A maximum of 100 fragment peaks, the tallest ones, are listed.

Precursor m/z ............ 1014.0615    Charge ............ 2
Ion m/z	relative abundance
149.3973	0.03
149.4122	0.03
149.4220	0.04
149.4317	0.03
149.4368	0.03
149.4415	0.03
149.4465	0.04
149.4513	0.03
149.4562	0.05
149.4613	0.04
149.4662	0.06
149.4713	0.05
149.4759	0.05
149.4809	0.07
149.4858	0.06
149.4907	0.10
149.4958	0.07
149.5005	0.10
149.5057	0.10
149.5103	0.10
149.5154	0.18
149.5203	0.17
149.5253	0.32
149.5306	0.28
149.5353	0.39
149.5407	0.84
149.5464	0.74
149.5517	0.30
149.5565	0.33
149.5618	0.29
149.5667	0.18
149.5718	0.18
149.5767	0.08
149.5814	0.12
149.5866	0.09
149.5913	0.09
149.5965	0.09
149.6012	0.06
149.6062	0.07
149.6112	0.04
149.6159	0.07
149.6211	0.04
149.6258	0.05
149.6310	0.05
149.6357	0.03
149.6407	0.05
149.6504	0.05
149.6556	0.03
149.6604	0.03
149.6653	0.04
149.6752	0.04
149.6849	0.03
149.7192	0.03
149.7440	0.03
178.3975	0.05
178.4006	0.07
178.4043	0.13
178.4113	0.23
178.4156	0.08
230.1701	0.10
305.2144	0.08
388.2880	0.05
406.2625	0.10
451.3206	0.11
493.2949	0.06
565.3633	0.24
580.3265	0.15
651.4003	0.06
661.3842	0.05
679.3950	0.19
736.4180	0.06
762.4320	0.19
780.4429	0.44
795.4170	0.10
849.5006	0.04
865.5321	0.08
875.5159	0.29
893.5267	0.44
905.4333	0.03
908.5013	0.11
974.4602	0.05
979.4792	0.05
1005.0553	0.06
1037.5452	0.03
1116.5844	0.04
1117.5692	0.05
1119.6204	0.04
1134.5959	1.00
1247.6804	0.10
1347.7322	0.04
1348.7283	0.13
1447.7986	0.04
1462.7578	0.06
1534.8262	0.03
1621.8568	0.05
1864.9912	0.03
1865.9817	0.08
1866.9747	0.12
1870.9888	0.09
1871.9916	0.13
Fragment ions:
451.3206,y1 +K[TMTpro]
565.3633,y2 +N
795.4170,y4 +DD
908.5013,y5 +L
1037.5452,y6 +E
1134.5959,y7 +P
1247.6804,y8 +I
1348.7283,y9 +T
1447.7986,y10 +V
1534.8262,y11 +S
1621.8568,y12 +S
406.2625,b1 +[TMTpro]-T
493.2949,b2 +S
580.3265,b3 +S
679.3950,b4 +V
780.4429,b5 +T
893.5267,b6 +I
1119.6204,b8 +PE
1347.7322,b10 +LD
1462.7578,b11 +D
1116.5844,y7-H2O
1117.5692,y7-NH3
661.3842,b4-H2O
762.4320,b5-H2O
875.5159,b6-H2O
651.4003,a4
865.5321,a6
1005.0553,prec-H2O²⁺
305.2144,whole tag
Ranked matches:
#1 [TMTpro]-TSSVTIPELDDNK[TMTpro] [0.99]
Modifications: a TMTpro tag on the N-terminus and a TMTpro tag on K13
Formula: C75[13C]14H149N17[15N]4O31
Share of listed intensity explained: 35%
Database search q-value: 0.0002
Protein: Adenomatous polyposis coli protein (APC, P25054)
Residues: 1705-1717
Organism: Homo sapiens
Precursor neutral mass: 2026.108 Da

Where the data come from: Organism(s): Homo sapiens. Recorded for this sample: strain: HCT116; material: cell lysate; extract: soluble fraction after 48-58 °C heat gradient; multiplexed treatments: water control, O-acetyl-ADP-ribose, ADP-ribose, nicotinamide, NAD, AMP (1 mM each). Protein cleavage by trypsin. Fragment spectra were generated by HCD and measured on Orbitrap Fusion Lumos.